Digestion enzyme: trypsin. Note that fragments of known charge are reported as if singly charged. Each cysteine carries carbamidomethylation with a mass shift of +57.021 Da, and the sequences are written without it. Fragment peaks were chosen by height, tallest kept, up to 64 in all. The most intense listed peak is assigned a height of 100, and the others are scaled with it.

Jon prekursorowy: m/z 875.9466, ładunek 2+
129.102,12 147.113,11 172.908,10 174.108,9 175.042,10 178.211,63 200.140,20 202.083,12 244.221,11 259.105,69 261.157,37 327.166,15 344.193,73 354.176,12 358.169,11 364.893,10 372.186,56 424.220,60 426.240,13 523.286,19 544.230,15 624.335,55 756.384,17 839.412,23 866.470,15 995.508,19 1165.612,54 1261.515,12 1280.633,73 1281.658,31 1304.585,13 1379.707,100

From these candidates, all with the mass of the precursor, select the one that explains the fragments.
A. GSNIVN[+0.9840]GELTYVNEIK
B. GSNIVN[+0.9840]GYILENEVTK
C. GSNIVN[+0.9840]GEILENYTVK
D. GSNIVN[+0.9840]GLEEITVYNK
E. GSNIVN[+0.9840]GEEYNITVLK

D (GSNIVN[+0.9840]GLEEITVYNK). b and y ions matched: 7 for A, 6 for B, 8 for C, 13 for D and 6 for E.

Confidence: 99%
Ions assigned: y(12) 1379.707; y(11) 1280.633; a(4) 344.193; b(3) 259.105; y(3) 424.220; b(4) 372.186; y(5) 624.335; y(10) 1165.612; y(2) 261.157; y(4) 523.286; y(8) 995.508; b(8) 756.384; y(7) 866.470; y(1)-H2O 129.102; b(4)-H2O 354.176; internal SN 202.083; y(1) 147.113